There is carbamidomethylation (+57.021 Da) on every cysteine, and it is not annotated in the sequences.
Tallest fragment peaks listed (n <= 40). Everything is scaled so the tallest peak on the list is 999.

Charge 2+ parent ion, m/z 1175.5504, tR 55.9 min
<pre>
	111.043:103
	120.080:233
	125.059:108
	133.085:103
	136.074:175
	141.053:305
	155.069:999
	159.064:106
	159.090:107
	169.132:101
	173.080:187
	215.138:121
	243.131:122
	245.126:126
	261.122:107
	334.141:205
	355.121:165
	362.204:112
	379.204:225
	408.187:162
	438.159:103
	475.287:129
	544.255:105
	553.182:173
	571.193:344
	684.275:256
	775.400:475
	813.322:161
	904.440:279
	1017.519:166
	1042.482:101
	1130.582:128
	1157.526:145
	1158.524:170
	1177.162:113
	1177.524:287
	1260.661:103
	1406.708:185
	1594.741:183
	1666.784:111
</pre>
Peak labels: 120.080 -> immonium F | 355.121 -> b_3 | 379.204 -> y_3 | 438.159 -> b_4-H2O | 553.182 -> b_5-H2O | 571.193 -> b_5 | 684.275 -> b_6 | 775.400 -> y_7 | 813.322 -> b_7 | 904.440 -> y_8 | 1017.519 -> y_9 | 1406.708 -> y_12 | 1666.784 -> y_14
Candidate peptides:
#1 [Gln->pyro-Glu]-QDQTDIEMFELLEPIADGFR | probable, 90%
Molecular formula: C104H156N24O36S
Precursor error: +1.2 ppm
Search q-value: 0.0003
Measured neutral mass: 2349.086 Da
Stretches of unproven order: Q1-Q3, T4-D5, F9-L11, P14-D17, G18-R20

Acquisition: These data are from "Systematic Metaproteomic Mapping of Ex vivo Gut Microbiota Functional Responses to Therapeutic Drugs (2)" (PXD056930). The proteins had been digested by trypsin. Measured on Orbitrap Exploris 480 (HCD).